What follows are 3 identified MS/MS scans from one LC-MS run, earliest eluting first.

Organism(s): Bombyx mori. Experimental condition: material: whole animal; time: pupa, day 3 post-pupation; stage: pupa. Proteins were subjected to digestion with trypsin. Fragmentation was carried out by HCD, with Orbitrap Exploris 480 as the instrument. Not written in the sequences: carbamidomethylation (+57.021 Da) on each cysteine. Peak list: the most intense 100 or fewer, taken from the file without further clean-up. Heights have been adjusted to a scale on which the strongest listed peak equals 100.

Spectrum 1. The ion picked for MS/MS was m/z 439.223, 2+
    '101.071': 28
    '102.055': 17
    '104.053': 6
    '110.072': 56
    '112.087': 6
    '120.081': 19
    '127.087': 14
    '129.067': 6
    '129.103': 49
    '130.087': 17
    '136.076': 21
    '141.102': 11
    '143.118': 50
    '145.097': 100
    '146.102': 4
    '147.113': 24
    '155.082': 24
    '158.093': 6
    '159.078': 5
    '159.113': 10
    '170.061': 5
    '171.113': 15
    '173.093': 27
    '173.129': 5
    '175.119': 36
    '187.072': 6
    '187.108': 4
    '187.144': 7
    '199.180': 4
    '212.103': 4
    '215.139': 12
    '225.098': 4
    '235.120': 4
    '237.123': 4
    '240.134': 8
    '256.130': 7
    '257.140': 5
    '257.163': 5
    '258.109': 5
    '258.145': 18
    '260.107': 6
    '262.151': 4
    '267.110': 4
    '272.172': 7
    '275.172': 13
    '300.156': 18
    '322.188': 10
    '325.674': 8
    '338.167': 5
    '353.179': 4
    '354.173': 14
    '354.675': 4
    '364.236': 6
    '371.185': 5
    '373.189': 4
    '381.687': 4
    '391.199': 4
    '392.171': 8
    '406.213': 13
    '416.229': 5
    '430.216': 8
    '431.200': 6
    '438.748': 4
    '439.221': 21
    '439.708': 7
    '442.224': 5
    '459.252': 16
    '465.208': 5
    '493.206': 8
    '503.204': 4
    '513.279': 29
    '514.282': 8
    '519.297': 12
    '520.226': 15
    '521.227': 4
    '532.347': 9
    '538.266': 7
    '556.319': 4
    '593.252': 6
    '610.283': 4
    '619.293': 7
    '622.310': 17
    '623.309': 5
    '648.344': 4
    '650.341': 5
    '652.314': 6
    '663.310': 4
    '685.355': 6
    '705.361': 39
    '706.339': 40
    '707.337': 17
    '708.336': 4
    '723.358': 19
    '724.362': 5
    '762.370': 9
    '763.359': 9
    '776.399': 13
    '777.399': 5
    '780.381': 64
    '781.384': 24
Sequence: TAGELMQK (90%)
PTMs: none
Theoretical neutral mass: 876.4375 Da
Measured neutral mass: 876.431 Da
Ion assignments: a2 = 145.097; y1-H2O = 129.103; y6 = 705.361; imm(Q) = 101.071; b2 = 173.093; y1 = 147.113; b2-H2O = 155.082; y2-NH3 = 258.145; int GEL = 300.156; y1-NH3 = 130.087; imm(E) = 102.055; y2 = 275.172; y3 = 406.213; y7 = 776.399; y4 = 519.297; imm(M) = 104.053; int GELM = 431.200; y2-H2O = 257.163; y7 isotope = 777.399; int AGE = 258.109; a2 isotope = 146.102; y5 = 648.344; b3-H2O = 212.103; int LMQ = 373.189

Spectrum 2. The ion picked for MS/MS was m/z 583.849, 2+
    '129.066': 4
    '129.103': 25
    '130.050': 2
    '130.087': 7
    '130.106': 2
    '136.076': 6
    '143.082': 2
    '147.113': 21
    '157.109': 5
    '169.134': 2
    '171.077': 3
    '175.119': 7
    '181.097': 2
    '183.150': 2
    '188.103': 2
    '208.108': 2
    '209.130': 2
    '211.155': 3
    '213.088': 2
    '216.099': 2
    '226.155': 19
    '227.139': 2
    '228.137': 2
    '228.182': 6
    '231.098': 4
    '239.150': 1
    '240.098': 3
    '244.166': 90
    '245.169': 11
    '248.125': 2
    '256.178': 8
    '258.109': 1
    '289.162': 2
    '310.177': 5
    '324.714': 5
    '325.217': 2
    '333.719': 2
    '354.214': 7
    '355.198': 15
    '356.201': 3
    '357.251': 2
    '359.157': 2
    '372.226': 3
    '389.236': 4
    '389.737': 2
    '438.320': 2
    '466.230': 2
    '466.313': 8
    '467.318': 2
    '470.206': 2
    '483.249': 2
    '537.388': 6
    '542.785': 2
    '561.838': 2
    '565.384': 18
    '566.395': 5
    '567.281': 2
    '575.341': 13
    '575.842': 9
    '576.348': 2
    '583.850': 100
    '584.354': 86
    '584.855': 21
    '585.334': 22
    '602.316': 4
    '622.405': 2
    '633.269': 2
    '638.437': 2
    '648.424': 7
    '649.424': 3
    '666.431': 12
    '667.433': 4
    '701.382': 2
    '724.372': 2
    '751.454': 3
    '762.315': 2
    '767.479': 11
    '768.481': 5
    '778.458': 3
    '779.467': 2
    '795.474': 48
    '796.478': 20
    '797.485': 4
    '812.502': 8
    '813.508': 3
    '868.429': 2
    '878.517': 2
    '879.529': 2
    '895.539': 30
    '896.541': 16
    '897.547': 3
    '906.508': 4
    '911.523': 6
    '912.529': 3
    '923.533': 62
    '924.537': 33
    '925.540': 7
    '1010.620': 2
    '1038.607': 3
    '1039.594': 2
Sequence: RVPLVTEQPK (99%)
PTMs: none
Theoretical neutral mass: 1165.6819 Da
Measured neutral mass: 1165.683 Da
Ion assignments: prec^2 = 583.850; y2 = 244.166; prec^2 isotope = 584.354; b8 = 923.533; b7 = 795.474; b8 isotope = 924.537; a8 = 895.539; y1-H2O = 129.103; prec^2 2nd isotope = 584.855; y1 = 147.113; b7 isotope = 796.478; y2-H2O = 226.155; b5 = 565.384; a8 isotope = 896.541; y3-NH3 = 355.198; prec-NH3^2 = 575.341; b6 = 666.431; a7 = 767.479; y2 isotope = 245.169; prec-NH3^2 isotope = 575.842; b4 = 466.313; b2 = 256.178; y3-H2O = 354.214; b8 2nd isotope = 925.540; y1-NH3 = 130.087; b6-H2O = 648.424; y8 = 911.523; a2 = 228.182; a5 = 537.388; b6-H2O^2 = 324.714; a7 isotope = 768.481; b7-H2O^2 = 389.236; b6 isotope = 667.433; int TE = 231.098; b8-NH3 = 906.508; b7 2nd isotope = 797.485; y5 = 602.316; a8 2nd isotope = 897.547; int EQ-H2O = 240.098; y8 isotope = 912.529; y3-NH3 isotope = 356.201; y3 = 372.226; b6-H2O isotope = 649.424; prec-NH3^2 2nd isotope = 576.348; b6^2 = 333.719; b6-H2O^2 isotope = 325.217; int TE-H2O = 213.088; int TEQ = 359.157; y6 = 701.382; b7-H2O^2 isotope = 389.737; b4 isotope = 467.318; a4 = 438.320; a6 = 638.437; y1-H2O isotope = 130.106; y2-NH3 = 227.139; int EQ = 258.109; b2-NH3 = 239.150

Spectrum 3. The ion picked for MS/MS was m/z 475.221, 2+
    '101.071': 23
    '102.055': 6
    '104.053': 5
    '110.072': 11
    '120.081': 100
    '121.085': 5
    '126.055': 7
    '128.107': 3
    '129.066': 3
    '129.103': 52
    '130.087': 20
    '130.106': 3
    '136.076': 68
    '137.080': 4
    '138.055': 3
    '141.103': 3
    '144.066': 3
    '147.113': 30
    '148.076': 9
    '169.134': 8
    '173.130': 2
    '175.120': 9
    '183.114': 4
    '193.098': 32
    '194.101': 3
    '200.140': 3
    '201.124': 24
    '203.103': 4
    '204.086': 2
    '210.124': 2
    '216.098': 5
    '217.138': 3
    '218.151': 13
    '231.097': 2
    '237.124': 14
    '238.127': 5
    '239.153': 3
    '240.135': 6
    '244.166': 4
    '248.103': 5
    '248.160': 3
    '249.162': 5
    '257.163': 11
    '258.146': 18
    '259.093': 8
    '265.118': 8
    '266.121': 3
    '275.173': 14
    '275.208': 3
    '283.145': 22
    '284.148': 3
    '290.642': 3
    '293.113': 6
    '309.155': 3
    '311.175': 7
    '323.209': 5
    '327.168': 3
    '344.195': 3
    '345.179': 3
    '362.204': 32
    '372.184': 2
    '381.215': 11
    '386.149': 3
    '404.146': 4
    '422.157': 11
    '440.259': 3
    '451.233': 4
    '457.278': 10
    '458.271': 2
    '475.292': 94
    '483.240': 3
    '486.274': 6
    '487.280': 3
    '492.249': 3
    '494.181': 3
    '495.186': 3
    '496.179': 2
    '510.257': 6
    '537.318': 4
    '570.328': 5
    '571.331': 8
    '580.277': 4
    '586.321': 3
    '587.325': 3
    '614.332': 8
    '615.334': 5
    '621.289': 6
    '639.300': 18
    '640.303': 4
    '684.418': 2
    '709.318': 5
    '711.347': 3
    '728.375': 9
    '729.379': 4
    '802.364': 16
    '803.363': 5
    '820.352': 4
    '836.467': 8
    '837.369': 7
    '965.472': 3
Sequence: FYEEYAK (99%)
PTMs: none
Theoretical neutral mass: 948.4229 Da
Measured neutral mass: 948.427 Da
Ion assignments: imm(F) = 120.081; imm(Y) = 136.076; y1-H2O = 129.103; y1 = 147.113; y2-NH3 = 201.124; a2 = 283.145; y1-NH3 = 130.087; y5 = 639.300; y6 = 802.364; y2 = 218.151; y3 = 381.215; int YEE = 422.157; y4 = 510.257; y5-H2O = 621.289; imm(E) = 102.055; imm(F) isotope = 121.085; y6 isotope = 803.363; y5 isotope = 640.303; imm(Y) isotope = 137.080; int YEE-H2O = 404.146; y2-H2O = 200.140; y1-H2O isotope = 130.106; y4-H2O = 492.249; a2 isotope = 284.148